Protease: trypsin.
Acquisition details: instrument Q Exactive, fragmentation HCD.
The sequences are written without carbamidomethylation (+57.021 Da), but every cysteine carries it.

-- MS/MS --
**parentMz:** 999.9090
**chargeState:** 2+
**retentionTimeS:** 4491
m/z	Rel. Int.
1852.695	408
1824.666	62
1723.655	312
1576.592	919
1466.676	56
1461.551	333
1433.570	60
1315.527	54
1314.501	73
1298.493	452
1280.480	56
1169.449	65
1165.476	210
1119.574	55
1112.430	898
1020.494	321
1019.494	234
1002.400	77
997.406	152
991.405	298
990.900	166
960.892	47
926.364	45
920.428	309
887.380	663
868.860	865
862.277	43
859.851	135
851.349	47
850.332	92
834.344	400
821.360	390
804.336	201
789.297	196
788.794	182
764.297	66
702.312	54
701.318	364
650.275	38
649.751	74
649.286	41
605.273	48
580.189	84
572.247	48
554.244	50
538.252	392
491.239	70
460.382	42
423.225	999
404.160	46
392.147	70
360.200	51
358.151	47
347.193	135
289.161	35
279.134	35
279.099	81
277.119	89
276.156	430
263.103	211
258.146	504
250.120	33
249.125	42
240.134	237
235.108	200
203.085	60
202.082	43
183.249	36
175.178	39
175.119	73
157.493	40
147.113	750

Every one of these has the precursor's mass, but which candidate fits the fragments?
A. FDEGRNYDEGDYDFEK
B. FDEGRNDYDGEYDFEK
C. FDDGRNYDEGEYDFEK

B, that is, FDEGRNDYDGEYDFEK. How many b and y ions does each candidate match? 21 for A, 26 for B and 18 for C.

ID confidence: near certain
Marked peaks: {"y3": 423.225, "b13": 1576.592, "b9": 1112.430, "y14^2+": 868.860, "y1": 147.113, "y7": 887.380, "y2-H2O": 258.146, "b11": 1298.493, "y2": 276.156, "b15": 1852.695, "b7": 834.344, "y4": 538.252, "y5": 701.318, "b12": 1461.551, "b14": 1723.655, "precursor-NH3^2+": 991.405, "b2": 263.103, "y9": 1165.476, "y13^2+": 804.336, "a2": 235.108, "b13^2+ isotope": 789.297, "b13^2+": 788.794, "precursor-H2O^2+": 990.900, "b8": 997.406, "y14-H2O^2+": 859.851, "FE internal": 277.119, "DY internal": 279.099, "y8": 1002.400, "b11^2+": 649.751, "b3": 392.147, "b10": 1169.449, "a12": 1433.570, "y10": 1280.480, "b5": 605.273, "y15^2+": 926.364, "FE-CO internal": 249.125}
Probable second peptide in the scan: MANSDDDEVVVSNEMANR, charge 2, m/z 998.43; its peaks: y1 175.119, b2 203.085, y2 289.161, y3 360.200, b4 404.160, y4 491.239, y7 821.360, y8 920.428, y9 1019.494